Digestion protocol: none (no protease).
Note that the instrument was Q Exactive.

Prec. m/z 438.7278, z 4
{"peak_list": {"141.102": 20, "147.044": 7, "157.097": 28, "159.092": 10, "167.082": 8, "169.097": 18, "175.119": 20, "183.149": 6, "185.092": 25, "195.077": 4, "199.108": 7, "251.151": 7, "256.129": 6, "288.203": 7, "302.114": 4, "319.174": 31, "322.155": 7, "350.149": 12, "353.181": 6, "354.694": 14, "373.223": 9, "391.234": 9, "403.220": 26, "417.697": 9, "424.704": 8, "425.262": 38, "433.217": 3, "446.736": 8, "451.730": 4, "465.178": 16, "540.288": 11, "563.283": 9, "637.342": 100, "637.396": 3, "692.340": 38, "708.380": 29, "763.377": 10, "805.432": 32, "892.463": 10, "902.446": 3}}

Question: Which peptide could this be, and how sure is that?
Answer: KVYWDAPSPAPDHIR
Est. probability: 99%
Also possible: -

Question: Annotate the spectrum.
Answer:
int AP-CO: 141.102
int PS-CO: 157.097
immonium W: 159.092
int PS-H2O: 167.082
int AP: 169.097
y1: 175.119
int PS: 185.092
int HI: 251.151
int APS: 256.129
y2: 288.203
int WD: 302.114
y5++: 319.174
int YW-CO: 322.155
int YW: 350.149
int APSP: 353.181
y6++: 354.694
b3-H2O: 373.223
b3: 391.234
y7++: 403.220
y3: 425.262
y8++: 446.736
int YWD: 465.178
y4: 540.288
y5: 637.342
b5: 692.340
y6: 708.380
b6: 763.377
y7: 805.432
y8: 892.463

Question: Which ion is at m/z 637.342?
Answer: The ion observed at m/z 637.342 is y5. It represents the last 5 residues (PDHIR), charge 1+.

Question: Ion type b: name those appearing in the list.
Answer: b3, b5 and b6.